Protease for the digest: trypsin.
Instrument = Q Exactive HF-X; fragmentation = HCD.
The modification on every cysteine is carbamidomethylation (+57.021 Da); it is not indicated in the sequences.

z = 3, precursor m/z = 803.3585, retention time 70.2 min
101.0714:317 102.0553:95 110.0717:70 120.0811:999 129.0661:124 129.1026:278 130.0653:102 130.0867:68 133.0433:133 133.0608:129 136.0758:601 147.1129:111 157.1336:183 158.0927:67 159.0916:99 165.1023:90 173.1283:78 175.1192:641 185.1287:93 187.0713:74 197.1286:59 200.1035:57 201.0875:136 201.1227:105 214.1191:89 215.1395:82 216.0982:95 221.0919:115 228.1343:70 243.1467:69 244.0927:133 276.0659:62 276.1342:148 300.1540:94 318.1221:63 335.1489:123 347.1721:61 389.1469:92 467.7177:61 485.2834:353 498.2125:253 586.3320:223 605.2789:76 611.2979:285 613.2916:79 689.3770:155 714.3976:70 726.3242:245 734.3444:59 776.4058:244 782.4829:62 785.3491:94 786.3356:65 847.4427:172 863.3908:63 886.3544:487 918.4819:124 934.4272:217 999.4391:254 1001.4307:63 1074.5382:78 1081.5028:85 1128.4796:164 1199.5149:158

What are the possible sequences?
YGVNKGDEAFQAEICDIYCR
ID confidence: 99%

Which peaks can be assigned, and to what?
175.1192 y1; 335.1489 y2; 498.2125 y3; 611.2979 y4; 726.3242 y5; 886.3544 y6; 999.4391 y7; 1128.4796 y8; 1199.5149 y9; 221.0919 b2; 734.3444 b7; 863.3908 b8; 934.4272 b9; 467.7177 b9^2; 1081.5028 b10; 605.2789 b11^2; 158.0927 y1-NH3; 318.1221 y2-NH3; 200.1035 QA internal; 201.0875 EA internal; 214.1191 VN internal; 243.1467 NK internal; 276.0659 CD internal; 276.1342 FQ internal; 347.1721 AFQ internal; 389.1469 ICD internal; 101.0714 imm. Q; 102.0553 imm. E; 120.0811 imm. F; 133.0433 imm. C(cam); 136.0758 imm. Y

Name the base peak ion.
That peak, m/z 120.0811, is imm. F: the immonium ion of phenylalanine.